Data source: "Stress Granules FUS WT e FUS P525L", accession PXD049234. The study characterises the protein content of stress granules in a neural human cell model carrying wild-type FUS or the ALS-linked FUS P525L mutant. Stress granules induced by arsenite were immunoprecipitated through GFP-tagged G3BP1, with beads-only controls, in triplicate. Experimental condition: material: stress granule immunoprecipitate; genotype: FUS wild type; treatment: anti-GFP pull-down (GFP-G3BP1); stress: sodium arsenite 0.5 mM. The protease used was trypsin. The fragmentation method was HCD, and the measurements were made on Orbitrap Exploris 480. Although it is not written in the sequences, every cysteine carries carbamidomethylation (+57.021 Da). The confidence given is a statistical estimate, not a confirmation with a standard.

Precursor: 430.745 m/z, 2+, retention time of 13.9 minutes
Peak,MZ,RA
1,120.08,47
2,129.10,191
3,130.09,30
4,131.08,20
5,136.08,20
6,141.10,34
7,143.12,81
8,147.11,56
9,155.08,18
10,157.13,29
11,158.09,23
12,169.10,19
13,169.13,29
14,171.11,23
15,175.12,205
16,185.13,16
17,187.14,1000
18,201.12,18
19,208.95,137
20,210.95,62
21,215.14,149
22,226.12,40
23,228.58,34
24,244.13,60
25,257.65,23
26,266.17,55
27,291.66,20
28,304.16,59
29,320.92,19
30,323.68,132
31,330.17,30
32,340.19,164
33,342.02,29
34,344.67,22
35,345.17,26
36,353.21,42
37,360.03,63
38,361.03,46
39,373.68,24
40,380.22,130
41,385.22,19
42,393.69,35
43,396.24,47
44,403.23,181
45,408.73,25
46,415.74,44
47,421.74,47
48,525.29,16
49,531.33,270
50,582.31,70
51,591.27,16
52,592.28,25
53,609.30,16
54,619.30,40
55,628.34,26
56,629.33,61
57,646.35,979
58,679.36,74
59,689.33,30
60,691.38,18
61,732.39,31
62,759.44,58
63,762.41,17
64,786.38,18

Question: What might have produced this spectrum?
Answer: TLDKVER
Certainty: 99%
Other candidates: nothing close

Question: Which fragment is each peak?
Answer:
175.12: y1
304.16: y2
403.23: y3
531.33: y4
266.17: y4++
646.35: y5
323.68: y5++
759.44: y6
380.22: y6++
215.14: b2
330.17: b3
158.09: y1-NH3
257.65: y4-NH3++
628.34: y5-H2O
629.33: y5-NH3
187.14: a2
421.74: p-H2O++
244.13: internal-DK